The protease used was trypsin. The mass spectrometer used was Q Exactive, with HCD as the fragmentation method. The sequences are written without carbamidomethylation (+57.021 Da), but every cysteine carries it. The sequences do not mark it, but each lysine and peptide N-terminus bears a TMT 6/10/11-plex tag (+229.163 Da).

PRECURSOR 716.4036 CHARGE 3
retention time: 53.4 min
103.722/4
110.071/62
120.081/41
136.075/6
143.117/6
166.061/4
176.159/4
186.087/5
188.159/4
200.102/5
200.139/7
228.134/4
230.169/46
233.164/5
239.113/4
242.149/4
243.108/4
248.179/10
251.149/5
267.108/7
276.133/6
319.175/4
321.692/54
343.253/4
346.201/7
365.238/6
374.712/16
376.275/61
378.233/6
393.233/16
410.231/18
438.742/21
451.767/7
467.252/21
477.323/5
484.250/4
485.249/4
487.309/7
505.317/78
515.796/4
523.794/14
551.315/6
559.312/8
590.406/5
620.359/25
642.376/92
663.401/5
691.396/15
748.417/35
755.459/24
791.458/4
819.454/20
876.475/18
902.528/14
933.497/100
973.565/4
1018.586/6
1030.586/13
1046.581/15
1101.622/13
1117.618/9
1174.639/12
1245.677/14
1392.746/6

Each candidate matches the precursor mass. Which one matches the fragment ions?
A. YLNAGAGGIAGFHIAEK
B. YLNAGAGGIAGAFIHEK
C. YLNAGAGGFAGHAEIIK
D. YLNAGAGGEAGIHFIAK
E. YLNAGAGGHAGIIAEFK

B, namely YLNAGAGGIAGAFIHEK.

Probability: 99%
Explained peaks: 376.28 [y(1)]; 505.32 [y(2)]; 642.38 [y(3)]; 321.69 [y(3)++]; 755.46 [y(4)]; 378.23 [y(4)++]; 902.53 [y(5)]; 451.77 [y(5)++]; 973.57 [y(6)]; 1030.59 [y(7)]; 515.80 [y(7)++]; 1101.62 [y(8)]; 551.32 [y(8)++]; 393.23 [b(1)]; 620.36 [b(3)]; 691.40 [b(4)]; 748.42 [b(5)]; 819.45 [b(6)]; 876.48 [b(7)]; 933.50 [b(8)]; 1046.58 [b(9)]; 1117.62 [b(10)]; 1174.64 [b(11)]; 1245.68 [b(12)]; 1392.75 [b(13)]; 487.31 [y(2)-H2O]; 365.24 [a(1)]; 663.40 [a(4)]; 791.46 [a(6)]; 1018.59 [a(9)]; 186.09 [int(NA)]; 200.10 [int(AGA)]; 200.14 [int(LN-CO)]; 228.13 [int(LN)]; 239.11 [int(HE-CO)]; 242.15 [int(GIA)]; 243.11 [int(NAG)]; 251.15 [int(IH)]; 267.11 [int(HE)]; 276.13 [int(GAF)]; 110.07 [immonium H]; 120.08 [immonium F]; 136.08 [immonium Y]; 230.17 [intact tag]